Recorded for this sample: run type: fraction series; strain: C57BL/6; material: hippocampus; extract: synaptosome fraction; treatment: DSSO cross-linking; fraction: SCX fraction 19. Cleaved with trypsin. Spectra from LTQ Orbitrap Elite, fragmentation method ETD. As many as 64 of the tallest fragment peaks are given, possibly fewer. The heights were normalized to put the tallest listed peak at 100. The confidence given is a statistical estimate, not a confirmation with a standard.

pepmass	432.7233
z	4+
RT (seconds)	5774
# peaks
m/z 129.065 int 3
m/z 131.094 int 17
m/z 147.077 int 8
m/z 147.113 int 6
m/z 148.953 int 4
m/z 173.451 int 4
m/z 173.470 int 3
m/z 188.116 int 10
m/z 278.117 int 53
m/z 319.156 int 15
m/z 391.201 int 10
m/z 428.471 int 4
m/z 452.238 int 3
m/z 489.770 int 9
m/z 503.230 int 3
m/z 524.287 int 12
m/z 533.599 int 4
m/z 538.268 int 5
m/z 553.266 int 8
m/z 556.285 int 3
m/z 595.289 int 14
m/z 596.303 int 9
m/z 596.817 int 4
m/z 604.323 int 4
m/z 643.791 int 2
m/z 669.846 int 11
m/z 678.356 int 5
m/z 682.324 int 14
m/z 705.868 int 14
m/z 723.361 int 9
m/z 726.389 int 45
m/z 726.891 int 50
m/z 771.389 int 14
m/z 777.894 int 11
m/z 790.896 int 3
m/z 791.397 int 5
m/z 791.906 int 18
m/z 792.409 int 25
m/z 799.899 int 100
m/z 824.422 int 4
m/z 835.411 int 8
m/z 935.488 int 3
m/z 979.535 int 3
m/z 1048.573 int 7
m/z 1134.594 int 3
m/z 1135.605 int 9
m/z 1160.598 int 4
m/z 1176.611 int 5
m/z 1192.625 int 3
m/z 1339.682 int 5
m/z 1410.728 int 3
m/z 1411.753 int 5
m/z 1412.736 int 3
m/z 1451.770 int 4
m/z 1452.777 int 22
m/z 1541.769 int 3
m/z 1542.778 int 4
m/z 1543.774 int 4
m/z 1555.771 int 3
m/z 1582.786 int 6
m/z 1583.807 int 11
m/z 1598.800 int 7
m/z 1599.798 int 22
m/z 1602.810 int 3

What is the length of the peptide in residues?
A total of 16 residues.

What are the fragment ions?
147.113 → y1 +K
723.361 → y7
131.094 → z1 +K
188.116 → z2 +G
319.156 → z3 +M
553.266 → z5 +HP
524.287 → z10++
1134.594 → z11 +S
669.846 → z13++ +FG
1451.770 → z14 +L
726.389 → z14++
791.906 → z15++ +M
147.077 → c1 +E
278.117 → c2 +M
391.201 → c3 +L
538.268 → c4 +F
595.289 → c5 +G
682.324 → c6 +S
1176.611 → c11
1410.728 → c13 +HP
705.868 → c13++
1541.769 → c14 +M
771.389 → c14++
1598.800 → c15 +G
799.899 → c15++
533.599 → c15+++
935.488 → z9+H
1048.573 → z10+H
1135.605 → z11+H
1192.625 → z12+H
1452.777 → z14+H
1583.807 → z15+H
726.891 → z14++ iso1
792.409 → z15++ iso1
1542.778 → c14 iso1
1543.774 → c14 iso2

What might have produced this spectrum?
EMLFGSLARPGHPMGK
Assignment confidence: 99%